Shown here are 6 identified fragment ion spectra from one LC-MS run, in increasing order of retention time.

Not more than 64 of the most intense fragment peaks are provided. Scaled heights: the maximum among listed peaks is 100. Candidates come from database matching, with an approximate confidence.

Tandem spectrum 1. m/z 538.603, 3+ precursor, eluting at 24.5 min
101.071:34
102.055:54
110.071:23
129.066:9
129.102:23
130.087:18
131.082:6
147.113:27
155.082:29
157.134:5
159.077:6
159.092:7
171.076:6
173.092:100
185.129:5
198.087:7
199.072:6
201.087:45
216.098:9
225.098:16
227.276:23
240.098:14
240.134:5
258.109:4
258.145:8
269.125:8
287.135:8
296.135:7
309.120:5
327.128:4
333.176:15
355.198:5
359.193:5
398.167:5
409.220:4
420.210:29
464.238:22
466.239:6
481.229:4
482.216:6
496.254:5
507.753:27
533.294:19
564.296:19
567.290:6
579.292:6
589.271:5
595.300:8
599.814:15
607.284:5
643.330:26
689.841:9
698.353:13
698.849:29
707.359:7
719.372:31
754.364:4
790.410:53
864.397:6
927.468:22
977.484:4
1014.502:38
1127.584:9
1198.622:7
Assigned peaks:
mz,ion
147.113,y1 +K
333.176,y3 +GE
420.210,y4 +S
533.294,y5 +L
719.372,y6 +W
790.410,y7 +A
927.468,y8 +H
464.238,y8^2
1014.502,y9 +S
507.753,y9^2
1127.584,y10 +I
564.296,y10^2
1198.622,y11 +A
599.814,y11^2
643.330,y12^2 +S
707.359,y13^2 +Q
201.087,b2 +AE
129.102,y1-H2O
130.087,y1-NH3
258.145,y2-H2O
698.353,y13-H2O^2
698.849,y13-NH3^2
398.167,b4-H2O
173.092,a2
131.082,int(SA-CO)
157.134,int(AI-CO)
159.077,int(SA)
185.129,int(AI)
198.087,int(QS-H2O)
216.098,int(QS)
225.098,int(SH)
240.098,int(EQ-H2O)
258.109,int(EQ)
269.125,int(QSA-H2O)
287.135,int(QSA)
296.135,int(SHA)
359.193,int(SAIS)
409.220,int(AISH)
482.216,int(SHAW)
101.071,immonium Q
102.055,immonium E
110.071,immonium H
159.092,immonium W
Assignment: AEQSAISHAWLSGEK (99%)
Modified residues: none; Molecular formula: C70H108N20O24; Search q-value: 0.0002; Observed mass: 1612.787 Da

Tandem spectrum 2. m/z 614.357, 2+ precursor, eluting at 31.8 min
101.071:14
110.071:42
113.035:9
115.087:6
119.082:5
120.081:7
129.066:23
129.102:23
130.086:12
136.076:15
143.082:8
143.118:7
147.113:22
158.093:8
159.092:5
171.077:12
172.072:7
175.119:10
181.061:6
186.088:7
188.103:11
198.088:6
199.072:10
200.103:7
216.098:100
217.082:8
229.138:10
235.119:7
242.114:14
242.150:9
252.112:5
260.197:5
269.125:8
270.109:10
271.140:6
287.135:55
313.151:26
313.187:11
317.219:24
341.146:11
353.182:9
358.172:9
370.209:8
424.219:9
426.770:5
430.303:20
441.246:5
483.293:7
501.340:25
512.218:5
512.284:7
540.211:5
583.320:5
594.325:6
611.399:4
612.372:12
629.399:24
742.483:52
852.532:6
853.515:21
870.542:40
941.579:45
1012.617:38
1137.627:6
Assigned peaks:
mz,ion
147.113,y1 +K
260.197,y2 +I
317.219,y3 +G
430.303,y4 +L
501.340,y5 +A
629.399,y6 +Q
742.483,y7 +L
870.542,y8 +Q
941.579,y9 +A
1012.617,y10 +A
216.098,b2 +TN
287.135,b3 +A
358.172,b4 +A
129.102,y1-H2O
130.086,y1-NH3
612.372,y6-NH3
853.515,y8-NH3
198.088,b2-H2O
199.072,b2-NH3
269.125,b3-H2O
270.109,b3-NH3
341.146,b4-NH3
188.103,a2
115.087,int(AA-CO)
143.082,int(AA)
158.093,int(NA-CO)
186.088,int(NA)
200.103,int(AQ)
242.150,int(QL)
271.140,int(AAQ)
313.187,int(AQL)
370.209,int(QLQ)
441.246,int(AQLQ)
101.071,immonium Q
Assignment: TNAAQLQALGIK (99%)
Modified residues: none; Molecular formula: C53H94N16O17; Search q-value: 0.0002; Observed mass: 1226.699 Da

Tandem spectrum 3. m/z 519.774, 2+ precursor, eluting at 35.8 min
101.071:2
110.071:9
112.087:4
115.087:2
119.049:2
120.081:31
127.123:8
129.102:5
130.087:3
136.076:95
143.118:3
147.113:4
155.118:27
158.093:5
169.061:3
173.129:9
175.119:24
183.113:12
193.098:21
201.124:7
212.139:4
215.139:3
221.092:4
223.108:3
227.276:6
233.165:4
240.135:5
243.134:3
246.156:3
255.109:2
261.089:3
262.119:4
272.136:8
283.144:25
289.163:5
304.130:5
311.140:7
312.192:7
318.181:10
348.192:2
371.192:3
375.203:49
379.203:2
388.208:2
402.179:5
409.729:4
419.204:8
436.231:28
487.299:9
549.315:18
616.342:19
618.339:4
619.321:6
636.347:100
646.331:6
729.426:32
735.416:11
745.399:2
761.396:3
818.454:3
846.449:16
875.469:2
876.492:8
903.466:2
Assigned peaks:
mz,ion
175.119,y1 +R
289.163,y2 +N
436.231,y3 +F
549.315,y4 +I
636.347,y5 +S
735.416,y6 +V
818.454,y7 +T[Dehydrated]
409.729,y7^2
221.092,b2 +GY
304.130,b3 +T[Dehydrated]
158.093,y1-NH3
272.136,y2-NH3
419.204,y3-NH3
618.339,y5-H2O
619.321,y5-NH3
193.098,a2
155.118,int(T[Dehydrated]V-CO)
173.129,int(SI-CO)
183.113,int(T[Dehydrated]V)
201.124,int(SI)
262.119,int(FN)
348.192,int(SIF)
375.203,int(IFN)
112.087,immonium R-NH3
120.081,immonium F
136.076,immonium Y
Assignment: GYT[Dehydrated]VSIFNR (90%)
Modified residues: dehydration on T3; Molecular formula: C48H71N13O13; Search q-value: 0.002; Observed mass: 1037.533 Da

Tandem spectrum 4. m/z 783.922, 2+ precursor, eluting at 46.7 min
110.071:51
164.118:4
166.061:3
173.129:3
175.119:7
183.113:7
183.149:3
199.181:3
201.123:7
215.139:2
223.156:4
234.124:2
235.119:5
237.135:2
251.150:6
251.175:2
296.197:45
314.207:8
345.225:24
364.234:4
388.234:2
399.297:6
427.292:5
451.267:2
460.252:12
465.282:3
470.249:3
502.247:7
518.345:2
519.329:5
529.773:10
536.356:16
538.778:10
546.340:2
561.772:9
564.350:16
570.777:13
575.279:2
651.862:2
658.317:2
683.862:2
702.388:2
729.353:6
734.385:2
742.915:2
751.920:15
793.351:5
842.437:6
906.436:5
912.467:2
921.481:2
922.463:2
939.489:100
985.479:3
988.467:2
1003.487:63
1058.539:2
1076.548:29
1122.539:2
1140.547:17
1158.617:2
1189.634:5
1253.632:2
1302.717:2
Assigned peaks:
mz,ion
175.119,y1 +R
345.225,y3 +GL
460.252,y4 +D
575.279,y5 +D
793.351,y7 +AM[Oxidation]
906.436,y8 +I
1003.487,y9 +P
502.247,y9^2
1140.547,y10 +H
570.777,y10^2
1253.632,y11 +I
683.862,y12^2 +L
734.385,y13^2 +T
201.123,b2 +VT
314.207,b3 +L
427.292,b4 +I
564.350,b5 +H
658.317,y6-CH4SO
729.353,y7-CH4SO
842.437,y8-CH4SO
939.489,y9-CH4SO
985.479,y9-H2O
470.249,y9-CH4SO^2
1076.548,y10-CH4SO
1122.539,y10-H2O
538.778,y10-CH4SO^2
561.772,y10-H2O^2
1189.634,y11-CH4SO
1302.717,y12-CH4SO
651.862,y12-CH4SO^2
702.388,y13-CH4SO^2
183.113,b2-H2O
296.197,b3-H2O
546.340,b5-H2O
1158.617,b11-CH4SO
173.129,a2
399.297,a4
536.356,a5
751.920,prec-CH4SO^2
215.139,int(TL)
223.156,int(IH-CO)
235.119,int(HP)
251.150,int(IH)
364.234,int(LIH)
465.282,int(TLIH)
110.071,immonium H
Assignment: VTLIHPIAM[Oxidation]DDGLR (99%)
Modified residues: oxidation on M9; Molecular formula: C68H115N19O21S; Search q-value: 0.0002; Observed mass: 1565.829 Da

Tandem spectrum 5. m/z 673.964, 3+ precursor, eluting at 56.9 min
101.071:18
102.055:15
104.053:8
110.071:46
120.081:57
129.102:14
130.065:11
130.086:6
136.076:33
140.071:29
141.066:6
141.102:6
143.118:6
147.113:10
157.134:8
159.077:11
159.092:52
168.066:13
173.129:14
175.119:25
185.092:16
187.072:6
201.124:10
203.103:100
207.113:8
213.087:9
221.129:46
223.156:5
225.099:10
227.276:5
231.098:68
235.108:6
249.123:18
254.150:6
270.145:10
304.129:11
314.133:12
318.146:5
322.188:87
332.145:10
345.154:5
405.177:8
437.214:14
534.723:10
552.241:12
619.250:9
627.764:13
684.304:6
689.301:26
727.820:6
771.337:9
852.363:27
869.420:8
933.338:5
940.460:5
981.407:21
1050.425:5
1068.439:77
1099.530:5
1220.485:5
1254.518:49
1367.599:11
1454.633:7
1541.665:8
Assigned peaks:
mz,ion
175.119,y1 +R
322.188,y2 +F
437.214,y3 +D
552.241,y4 +D
689.301,y5 +H
345.154,y5^2
852.363,y6 +Y
981.407,y7 +E
1068.439,y8 +S
534.723,y8^2
1254.518,y9 +W
627.764,y9^2
1367.599,y10 +L
684.304,y10^2
1454.633,y11 +S
727.820,y11^2
1541.665,y12 +S
771.337,y12^2
231.098,b2 +TE
332.145,b3 +T
1050.425,y8-H2O
619.250,y9-NH3^2
213.087,b2-H2O
314.133,b3-H2O
203.103,a2
173.129,int(SL-CO)
201.124,int(SL)
207.113,int(FS-CO)
221.129,int(TF-CO)
235.108,int(FS)
249.123,int(TF)
102.055,immonium E
110.071,immonium H
120.081,immonium F
136.076,immonium Y
159.092,immonium W
Assignment: TETFSSLWSEYHDDFR (99%)
Modified residues: none; Molecular formula: C91H122N22O31; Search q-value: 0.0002; Observed mass: 2018.870 Da

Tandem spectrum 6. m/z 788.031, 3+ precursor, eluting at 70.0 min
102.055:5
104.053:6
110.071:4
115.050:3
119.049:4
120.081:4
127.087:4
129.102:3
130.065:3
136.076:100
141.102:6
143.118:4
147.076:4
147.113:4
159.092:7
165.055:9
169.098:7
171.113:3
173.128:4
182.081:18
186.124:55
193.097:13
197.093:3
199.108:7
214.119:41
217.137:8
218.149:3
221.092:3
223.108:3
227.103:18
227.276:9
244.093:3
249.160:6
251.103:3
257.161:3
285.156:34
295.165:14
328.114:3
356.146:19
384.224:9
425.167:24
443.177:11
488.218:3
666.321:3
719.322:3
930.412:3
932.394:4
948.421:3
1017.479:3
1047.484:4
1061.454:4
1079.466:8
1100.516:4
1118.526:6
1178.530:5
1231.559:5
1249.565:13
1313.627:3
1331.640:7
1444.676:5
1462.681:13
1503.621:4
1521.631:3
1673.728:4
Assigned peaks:
mz,ion
182.081,y1 +Y
295.165,y2 +L
214.119,b2 +NV
285.156,b3 +A
384.224,b4 +V
1331.640,b12
666.321,b12^2
1462.681,b13 +M
197.093,b2-NH3
1313.627,b12-H2O
1444.676,b13-H2O
186.124,a2
257.161,a3
143.118,int(VA-CO)
171.113,int(VA)
199.108,int(PE-CO)
223.108,int(SY-CO)
227.103,int(PE)
251.103,int(SY)
356.146,int(PEE)
443.177,int(PEES)
719.322,int(PEESYL)
102.055,immonium E
104.053,immonium M
110.071,immonium H
120.081,immonium F
136.076,immonium Y
Assignment: NVAVFDTAFHQTMPEESYLY (90%)
Modified residues: none; Molecular formula: C108H152N24O34S; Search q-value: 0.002; Observed mass: 2361.071 Da

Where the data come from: Proteins were subjected to digestion with trypsin. Fragmentation: HCD.